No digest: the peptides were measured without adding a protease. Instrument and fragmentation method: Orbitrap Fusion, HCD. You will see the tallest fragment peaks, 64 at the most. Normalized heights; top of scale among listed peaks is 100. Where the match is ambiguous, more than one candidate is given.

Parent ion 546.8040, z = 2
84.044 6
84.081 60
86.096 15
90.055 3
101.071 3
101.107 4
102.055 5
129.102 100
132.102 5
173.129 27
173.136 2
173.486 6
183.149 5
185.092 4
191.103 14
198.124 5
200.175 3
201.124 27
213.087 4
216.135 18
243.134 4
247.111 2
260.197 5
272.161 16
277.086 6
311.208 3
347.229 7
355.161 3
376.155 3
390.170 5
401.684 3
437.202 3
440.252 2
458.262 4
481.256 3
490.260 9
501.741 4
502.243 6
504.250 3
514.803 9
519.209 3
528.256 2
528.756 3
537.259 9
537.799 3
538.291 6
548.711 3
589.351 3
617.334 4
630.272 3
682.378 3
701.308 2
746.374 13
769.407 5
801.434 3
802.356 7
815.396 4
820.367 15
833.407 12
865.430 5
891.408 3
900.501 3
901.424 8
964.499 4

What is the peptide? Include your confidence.
KVM[+15.9949]ELESKL
Est. probability: 99%
Could also be: none

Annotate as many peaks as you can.
Imm-E-H2O = 84.044 | Imm-K-NH3 = 84.081 | Imm-L/I = 86.096 | a1 = 101.107 | Imm-E = 102.055 | y1 = 132.102 | a2 = 200.175 | y2 = 260.197 | b3-CH4SO = 311.208 | y3 = 347.229 | b4-CH4SO = 440.252 | y4-H2O = 458.262 | b8 2+ = 481.256 | b4 = 504.250 | precursor-CH4SO 2+ = 514.803 | precursor-H2O 2+ = 537.799 | precursor-NH3 2+ = 538.291 | y5 = 589.351 | b5 = 617.334 | b6-CH4SO = 682.378 | b6 = 746.374 | b7-CH4SO = 769.407 | y7-CH4SO = 801.434 | b7-H2O = 815.396 | b7 = 833.407 | y7 = 865.430 | y8-CH4SO = 900.501 | y8 = 964.499

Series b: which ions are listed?
b4, b5, b6, b7 and b8.

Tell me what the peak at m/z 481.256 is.
m/z 481.256 is labelled b8 2+, which refers to the first 8 residues (KVMELESK), charge 2+.

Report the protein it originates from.
Platelet-activating factor acetylhydrolase IB subunit beta (PAFAH1B1, P43034), residues 64 to 72.

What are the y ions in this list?
y1, y2, y3, y5, y7 and y8.